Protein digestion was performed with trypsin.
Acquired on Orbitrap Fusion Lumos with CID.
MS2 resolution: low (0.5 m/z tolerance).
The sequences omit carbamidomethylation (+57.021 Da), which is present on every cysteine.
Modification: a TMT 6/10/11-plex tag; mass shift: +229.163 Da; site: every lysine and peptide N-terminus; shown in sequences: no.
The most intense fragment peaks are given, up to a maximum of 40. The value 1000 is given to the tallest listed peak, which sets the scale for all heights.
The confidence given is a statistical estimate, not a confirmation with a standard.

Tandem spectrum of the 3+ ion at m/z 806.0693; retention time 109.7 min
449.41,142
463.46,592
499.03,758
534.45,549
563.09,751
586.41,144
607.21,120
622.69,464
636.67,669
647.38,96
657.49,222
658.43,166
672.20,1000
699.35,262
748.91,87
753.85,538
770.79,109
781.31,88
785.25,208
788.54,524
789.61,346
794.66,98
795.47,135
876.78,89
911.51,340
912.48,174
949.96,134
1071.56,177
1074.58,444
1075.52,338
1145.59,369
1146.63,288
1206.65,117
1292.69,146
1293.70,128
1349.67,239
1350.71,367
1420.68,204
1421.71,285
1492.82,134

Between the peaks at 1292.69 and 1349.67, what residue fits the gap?
The interval measures 56.98 and matches glycine (G), residue mass 57.02.

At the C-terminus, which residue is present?
That is arginine (R).

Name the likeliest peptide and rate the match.
GSLVAMHAAGFAYTYQNETR
Conf.: 99%
Could also be: -

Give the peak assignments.
| m/z | ion |
|---|---|
| 672.20 | b12^2+ |
| 499.03 | b8^2+ |
| 563.09 | b10^2+ |
| 636.67 | b11^2+ |
| 463.46 | b7^2+ |
| 534.45 | b9^2+ |
| 753.85 | b13^2+ |
| 788.54 | b6 |
| 1074.58 | y8 |
| 1145.59 | y9 |
| 789.61 | b6 13C |
| 911.51 | y7 |
| 1075.52 | y8 13C |
| 1146.63 | y9 13C |
| 1349.67 | y11 |
| 657.49 | b5 |
| 1420.68 | y12 |
| 912.48 | y7 13C |
| 1292.69 | y10 |
| 586.41 | b4 |
| 949.96 | b16^2+ |
| 1293.70 | y10 13C |
| 647.38 | y5 |
| 876.78 | b15-H2O^2+ |

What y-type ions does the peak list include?
y5, y7, y8, y9, y10, y11 and y12.

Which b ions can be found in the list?
b4, b5, b6, b7, b8, b9, b10, b11, b12, b13 and b16.

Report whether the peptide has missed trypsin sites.
Zero missed sites.